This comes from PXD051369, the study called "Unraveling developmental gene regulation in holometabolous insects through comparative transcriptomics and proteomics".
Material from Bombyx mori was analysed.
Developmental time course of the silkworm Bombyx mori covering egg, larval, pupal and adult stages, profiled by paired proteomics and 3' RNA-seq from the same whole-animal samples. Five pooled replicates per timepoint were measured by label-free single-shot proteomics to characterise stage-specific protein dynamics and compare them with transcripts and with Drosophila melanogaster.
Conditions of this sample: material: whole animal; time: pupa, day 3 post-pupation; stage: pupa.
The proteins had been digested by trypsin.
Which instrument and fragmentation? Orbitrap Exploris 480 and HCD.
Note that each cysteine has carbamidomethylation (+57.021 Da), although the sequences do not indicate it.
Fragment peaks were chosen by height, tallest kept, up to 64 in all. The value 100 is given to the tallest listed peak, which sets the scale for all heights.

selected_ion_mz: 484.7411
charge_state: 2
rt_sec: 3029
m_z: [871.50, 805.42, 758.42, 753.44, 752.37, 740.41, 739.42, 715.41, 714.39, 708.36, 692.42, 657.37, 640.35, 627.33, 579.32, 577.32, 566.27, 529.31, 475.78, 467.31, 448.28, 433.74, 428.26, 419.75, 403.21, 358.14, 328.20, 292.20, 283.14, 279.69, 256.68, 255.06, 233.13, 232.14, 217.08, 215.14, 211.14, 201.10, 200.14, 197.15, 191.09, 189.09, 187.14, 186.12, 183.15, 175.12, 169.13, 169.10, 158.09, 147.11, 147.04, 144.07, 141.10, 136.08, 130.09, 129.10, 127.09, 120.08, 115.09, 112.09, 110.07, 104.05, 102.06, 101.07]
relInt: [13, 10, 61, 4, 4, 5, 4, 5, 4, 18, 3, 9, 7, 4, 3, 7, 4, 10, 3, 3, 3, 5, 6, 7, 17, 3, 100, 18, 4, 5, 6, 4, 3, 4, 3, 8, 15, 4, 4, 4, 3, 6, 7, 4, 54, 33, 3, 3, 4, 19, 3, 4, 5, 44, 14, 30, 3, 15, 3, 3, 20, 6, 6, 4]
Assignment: YPMETSLK (99%)
Calculated monoisotopic mass: 967.4685 Da
Mass error: -0.8 ppm
Source protein: Cubilin (A0A8R2R269)
Location: 2544-2551
Protein's organism: Bombyx mori
Measured neutral mass: 967.468 Da
Peak annotations: imm(E) (102.06), imm(M) (104.05), y1-H2O (129.10), y1-NH3 (130.09), imm(Y) (136.08), y1 (147.11), a2 (233.13), int PME (358.14), y7(2+) (403.21), y4 (448.28), y5 (577.32), y6 (708.36), y7 (805.42)